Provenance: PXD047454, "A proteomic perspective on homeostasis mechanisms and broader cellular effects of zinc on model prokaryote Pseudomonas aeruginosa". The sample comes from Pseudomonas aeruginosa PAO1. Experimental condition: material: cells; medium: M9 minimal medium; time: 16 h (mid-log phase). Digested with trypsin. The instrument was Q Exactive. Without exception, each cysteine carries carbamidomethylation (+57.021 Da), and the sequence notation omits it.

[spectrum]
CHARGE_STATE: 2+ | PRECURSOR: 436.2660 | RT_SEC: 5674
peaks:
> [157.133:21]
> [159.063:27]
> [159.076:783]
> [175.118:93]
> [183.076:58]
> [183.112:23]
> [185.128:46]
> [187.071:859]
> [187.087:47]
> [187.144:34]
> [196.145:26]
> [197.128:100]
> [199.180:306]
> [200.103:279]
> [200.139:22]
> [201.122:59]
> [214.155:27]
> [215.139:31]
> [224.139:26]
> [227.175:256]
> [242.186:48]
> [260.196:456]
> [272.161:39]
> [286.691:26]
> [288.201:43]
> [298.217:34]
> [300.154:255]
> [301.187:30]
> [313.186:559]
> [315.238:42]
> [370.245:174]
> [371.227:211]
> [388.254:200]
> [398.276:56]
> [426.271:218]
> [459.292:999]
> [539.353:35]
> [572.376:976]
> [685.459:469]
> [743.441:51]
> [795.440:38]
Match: GELLAQLK
Reliability: confident, 99%
Modifications: none
Formula: C39H70N10O12
Matched intensity: 89%
Backbone bonds with an ion: 5 of 7
Source protein: Acetyl-coenzyme A carboxylase carboxyl transferase subunit alpha (accA, Q9HXZ2)
Precursor neutral mass: 870.517 Da
Stretches of unproven order: G1-E2, L7-K8
Explained peaks:
459.29,y4
572.38,y5
187.07,b2
159.08,a2
313.19,internal LAQ
685.46,y6
260.20,y2
199.18,internal LL-CO
200.10,internal AQ
227.18,internal LL
300.15,b3
426.27,internal LLAQ
371.23,y3-NH3
388.25,y3
370.25,y3-H2O
242.19,y2-H2O
185.13,internal LA
272.16,a3
286.69,y5++
157.13,internal LA-CO